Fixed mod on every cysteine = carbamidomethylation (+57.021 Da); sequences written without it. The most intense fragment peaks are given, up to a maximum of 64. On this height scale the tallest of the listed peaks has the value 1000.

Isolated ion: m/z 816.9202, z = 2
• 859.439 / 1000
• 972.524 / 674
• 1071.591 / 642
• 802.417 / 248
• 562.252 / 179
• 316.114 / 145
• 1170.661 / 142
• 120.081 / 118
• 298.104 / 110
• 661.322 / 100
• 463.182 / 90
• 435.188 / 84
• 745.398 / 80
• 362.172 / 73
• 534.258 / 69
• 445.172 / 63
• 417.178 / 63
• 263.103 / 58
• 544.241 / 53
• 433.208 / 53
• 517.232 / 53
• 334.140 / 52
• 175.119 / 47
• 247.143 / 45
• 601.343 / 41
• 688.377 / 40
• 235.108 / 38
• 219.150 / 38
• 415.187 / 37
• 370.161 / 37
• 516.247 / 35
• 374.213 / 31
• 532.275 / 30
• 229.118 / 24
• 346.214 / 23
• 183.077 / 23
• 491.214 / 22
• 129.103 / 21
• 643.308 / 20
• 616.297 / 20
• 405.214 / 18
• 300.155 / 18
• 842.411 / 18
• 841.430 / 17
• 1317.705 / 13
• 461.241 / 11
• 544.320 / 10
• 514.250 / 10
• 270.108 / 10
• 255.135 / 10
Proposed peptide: EADFVVIGGGSGGLGAAR (very high, 99%)
Modified residues: none; Theoretical neutral mass: 1631.8267 Da; Explained intensity: 91%; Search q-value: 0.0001; Order not fixed by the main ion series: E1-D3, G13-L14, G15-A17
Peak annotations: 120.081 [imm. F]; 175.119 [y1]; 183.077 [b2-H2O]; 219.150 [internal FV-CO]; 235.108 [internal DF-CO]; 247.143 [internal FV]; 263.103 [internal DF]; 298.104 [b3-H2O]; 316.114 [b3]; 334.140 [internal ADF]; 346.214 [internal FVV]; 362.172 [internal DFV]; 374.213 [y4]; 433.208 [internal ADFV]; 435.188 [a4]; 445.172 [b4-H2O]; 461.241 [internal DFVV]; 463.182 [b4]; 534.258 [a5]; 544.241 [b5-H2O]; 544.320 [y6]; 562.252 [b5]; 601.343 [y7]; 643.308 [b6-H2O]; 661.322 [b6]; 688.377 [y8]; 745.398 [y9]; 802.417 [y10]; 841.430 [y11-H2O]; 842.411 [y11-NH3]; 859.439 [y11]; 972.524 [y12]; 1071.591 [y13]; 1170.661 [y14]

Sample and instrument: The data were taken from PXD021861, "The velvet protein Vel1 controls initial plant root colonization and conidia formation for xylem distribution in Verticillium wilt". Sampled organism(s): Verticillium dahliae JR2. Mycelium grown 72 h in potato dextrose medium; lysate GFP-Trap pull-down, glycine elution, chloroform-methanol precipitation, RapiGest, trypsin digestion, StageTip cleanup; nanoLC on PepMap C18 50 cm column, Q Exactive HF, HCD, label-free quantification. Sample details: strain: JR2; material: mycelium; medium: potato dextrose medium; time: 72 h growth; extract: GFP-Trap affinity pull-down. Protease: trypsin. Run on Q Exactive HF. Charge deconvolution was applied to those fragments whose charge was readable.